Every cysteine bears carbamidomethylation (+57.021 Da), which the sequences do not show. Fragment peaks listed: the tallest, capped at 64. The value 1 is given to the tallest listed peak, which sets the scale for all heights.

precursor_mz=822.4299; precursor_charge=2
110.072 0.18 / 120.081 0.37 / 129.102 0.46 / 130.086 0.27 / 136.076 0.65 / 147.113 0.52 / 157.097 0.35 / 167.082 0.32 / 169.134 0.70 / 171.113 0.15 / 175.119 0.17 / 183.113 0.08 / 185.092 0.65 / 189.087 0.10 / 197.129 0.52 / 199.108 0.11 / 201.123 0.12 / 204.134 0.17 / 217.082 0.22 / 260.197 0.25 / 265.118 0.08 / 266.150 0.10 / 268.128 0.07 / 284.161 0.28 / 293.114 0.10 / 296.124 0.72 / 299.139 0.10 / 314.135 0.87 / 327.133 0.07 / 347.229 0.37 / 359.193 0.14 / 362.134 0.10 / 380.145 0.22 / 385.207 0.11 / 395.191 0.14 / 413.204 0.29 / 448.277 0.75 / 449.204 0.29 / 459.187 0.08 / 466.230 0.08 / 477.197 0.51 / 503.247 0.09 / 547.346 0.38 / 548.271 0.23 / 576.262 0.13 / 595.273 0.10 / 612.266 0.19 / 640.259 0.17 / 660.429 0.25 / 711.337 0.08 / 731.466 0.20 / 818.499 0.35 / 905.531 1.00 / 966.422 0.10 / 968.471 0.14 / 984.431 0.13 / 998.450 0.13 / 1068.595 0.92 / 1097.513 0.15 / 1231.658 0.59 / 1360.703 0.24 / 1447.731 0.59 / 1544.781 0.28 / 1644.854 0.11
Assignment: VPSEYYSSALVTSLK (firm)
Formula: C75H118N16O25
Precursor mass error: -0.1 ppm
Share of listed intensity explained: 86%
From protein: Ubiquitin-protein ligase E3A (LOC118263371, A0A2H1VIH1)
Position in protein: 278-292
Peak assignments: 129.102 (y1-H2O); 130.086 (y1-NH3); 136.076 (imm(Y)); 147.113 (y1); 157.097 (int PS-CO); 167.082 (int PS-H2O); 169.134 (a2); 183.113 (int VT-H2O); 185.092 (int PS); 189.087 (int TS); 197.129 (b2); 201.123 (int VT); 217.082 (int SE); 260.197 (y2); 265.118 (int EY-CO); 266.150 (b3-H2O); 284.161 (b3); 293.114 (int EY); 296.124 (int PSE-H2O); 299.139 (int YY-CO); 314.135 (int PSE); 327.133 (int YY); 347.229 (y3); 359.193 (int SSAL); 362.134 (int SEY-H2O); 380.145 (int SEY); 385.207 (a4); 395.191 (b4-H2O); 413.204 (b4); 448.277 (y4); 477.197 (int PSEY); 547.346 (y5); 548.271 (a5); 576.262 (b5); 640.259 (int PSEYY); 660.429 (y6); 731.466 (y7); 818.499 (y8); 905.531 (y9); 966.422 (b9-H2O); 984.431 (b9); 1068.595 (y10); 1097.513 (b10); 1231.658 (y11); 1360.703 (y12); 1447.731 (y13); 1544.781 (y14)

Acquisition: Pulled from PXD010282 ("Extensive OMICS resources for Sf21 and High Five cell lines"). The study covers Spodoptera frugiperda and Trichoplusia ni. Conditions of this sample: strain: Sf21; material: cells; extract: tryptic peptides, high pH reversed-phase prefractionated; method: MaxQuant Andromeda peak list, HCD FTMS. The protease used was trypsin. The software merged each recognised isotope cluster into one peak at charge 1.